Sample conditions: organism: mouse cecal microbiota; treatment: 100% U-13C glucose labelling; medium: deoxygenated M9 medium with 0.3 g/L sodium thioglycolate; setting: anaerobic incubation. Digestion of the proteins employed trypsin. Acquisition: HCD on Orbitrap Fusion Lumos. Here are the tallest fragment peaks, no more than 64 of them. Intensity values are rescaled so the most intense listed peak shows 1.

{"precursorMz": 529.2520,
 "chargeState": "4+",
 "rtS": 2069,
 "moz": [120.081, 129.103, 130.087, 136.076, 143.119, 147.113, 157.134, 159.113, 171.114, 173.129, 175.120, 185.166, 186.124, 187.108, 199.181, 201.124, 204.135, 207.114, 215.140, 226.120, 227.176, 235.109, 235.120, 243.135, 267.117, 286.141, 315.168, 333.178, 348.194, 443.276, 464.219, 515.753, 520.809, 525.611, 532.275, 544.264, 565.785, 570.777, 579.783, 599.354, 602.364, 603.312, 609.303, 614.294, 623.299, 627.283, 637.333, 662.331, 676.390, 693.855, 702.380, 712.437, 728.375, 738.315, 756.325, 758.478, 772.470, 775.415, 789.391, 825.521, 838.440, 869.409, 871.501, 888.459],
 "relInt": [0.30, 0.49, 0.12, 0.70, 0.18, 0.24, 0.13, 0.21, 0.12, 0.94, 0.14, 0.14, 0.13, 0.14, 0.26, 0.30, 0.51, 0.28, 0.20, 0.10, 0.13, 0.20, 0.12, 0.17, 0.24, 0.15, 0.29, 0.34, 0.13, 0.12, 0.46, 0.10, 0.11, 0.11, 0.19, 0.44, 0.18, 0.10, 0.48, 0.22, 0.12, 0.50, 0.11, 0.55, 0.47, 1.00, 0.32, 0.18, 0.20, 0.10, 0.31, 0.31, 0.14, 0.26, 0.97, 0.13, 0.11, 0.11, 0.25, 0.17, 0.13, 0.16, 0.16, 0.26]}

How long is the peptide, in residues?
Residue count: 20.

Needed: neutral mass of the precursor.
Using (m/z − 1.00728) × 4, the mass is 2112.979 Da.

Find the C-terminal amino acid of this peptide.
The residue is lysine (K).

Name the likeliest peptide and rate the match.
DKFSHISTGGGASLEYMEGK [confident, 99%]

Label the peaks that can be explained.
immonium F at 120.081, y1-18 at 129.103, y1-17 at 130.087, immonium Y at 136.076, y1 at 147.113, internal-IS-28 at 173.129, y2-18 at 186.124, y2-17 at 187.108, internal-IS at 201.124, y2 at 204.135, internal-FS-28 at 207.114, internal-LE-28 at 215.140, b2-18 at 226.120, internal-FS at 235.109, internal-LE at 243.135, y3-18 at 315.168, y3 at 333.178, y4 at 464.219, b10(2+) at 515.753, b11(2+) at 544.264, b12-18(2+) at 570.777, b12(2+) at 579.783, b13-18(2+) at 614.294, b13(2+) at 623.299, y5 at 627.283, b6 at 728.375, y6-18 at 738.315, y6 at 756.325, y7 at 869.409